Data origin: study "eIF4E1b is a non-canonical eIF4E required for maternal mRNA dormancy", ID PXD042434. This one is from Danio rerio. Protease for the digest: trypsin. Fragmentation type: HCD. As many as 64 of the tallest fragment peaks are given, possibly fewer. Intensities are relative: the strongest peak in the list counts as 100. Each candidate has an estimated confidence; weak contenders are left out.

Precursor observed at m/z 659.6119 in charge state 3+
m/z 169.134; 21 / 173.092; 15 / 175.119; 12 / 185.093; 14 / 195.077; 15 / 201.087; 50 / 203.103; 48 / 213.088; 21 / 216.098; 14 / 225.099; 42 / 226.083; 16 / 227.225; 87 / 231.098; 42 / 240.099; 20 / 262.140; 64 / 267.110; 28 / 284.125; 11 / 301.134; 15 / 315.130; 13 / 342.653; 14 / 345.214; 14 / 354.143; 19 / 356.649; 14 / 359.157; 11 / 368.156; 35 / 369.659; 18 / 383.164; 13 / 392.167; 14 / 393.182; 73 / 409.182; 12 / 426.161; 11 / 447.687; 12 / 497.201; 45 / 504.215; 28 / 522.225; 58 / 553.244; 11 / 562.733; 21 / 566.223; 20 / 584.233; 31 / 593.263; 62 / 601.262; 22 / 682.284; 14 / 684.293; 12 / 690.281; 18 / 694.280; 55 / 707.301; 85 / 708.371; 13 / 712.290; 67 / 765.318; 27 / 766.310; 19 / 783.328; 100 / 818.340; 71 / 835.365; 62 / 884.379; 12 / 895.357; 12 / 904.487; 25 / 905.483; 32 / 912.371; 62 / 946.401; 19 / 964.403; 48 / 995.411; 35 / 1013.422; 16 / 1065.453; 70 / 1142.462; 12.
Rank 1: TEHESQAETEQNAEMDK
How sure: very high
Monoisotopic mass: 1975.8065 Da
Mass error: +3.7 ppm
Share of listed intensity explained: 79%
Bonds covered: 14 of 16
Taxon: Danio rerio
Precursor neutral mass: 1975.814 Da
Residues whose order the peaks leave open: T1-E2, D16-K17
Peak identities: 262.140 -> y2; 393.182 -> y3; 522.225 -> y4; 593.263 -> y5; 707.301 -> y6; 835.365 -> y7; 964.403 -> y8; 1065.453 -> y9; 231.098 -> b2; 368.156 -> b3; 497.201 -> b4; 584.233 -> b5; 712.290 -> b6; 356.649 -> b6++; 783.328 -> b7; 392.167 -> b7++; 912.371 -> b8; 1013.422 -> b9; 1142.462 -> b10; 504.215 -> y4-H2O; 690.281 -> y6-NH3; 818.340 -> y7-NH3; 409.182 -> y7-H2O++; 946.401 -> y8-H2O; 213.088 -> b2-H2O; 240.099 -> b4-H2O++; 566.223 -> b5-H2O; 694.280 -> b6-H2O; 765.318 -> b7-H2O; 766.310 -> b7-NH3; 383.164 -> b7-H2O++; 447.687 -> b8-H2O++; 995.411 -> b9-H2O; 562.733 -> b10-H2O++; 203.103 -> a2; 684.293 -> a6; 884.379 -> a8; 173.092 -> internal AE-CO; 201.087 -> internal AE; 216.098 -> internal SQ; 267.110 -> internal EH; 315.130 -> internal NAE; 354.143 -> internal HES; 359.157 -> internal TEQ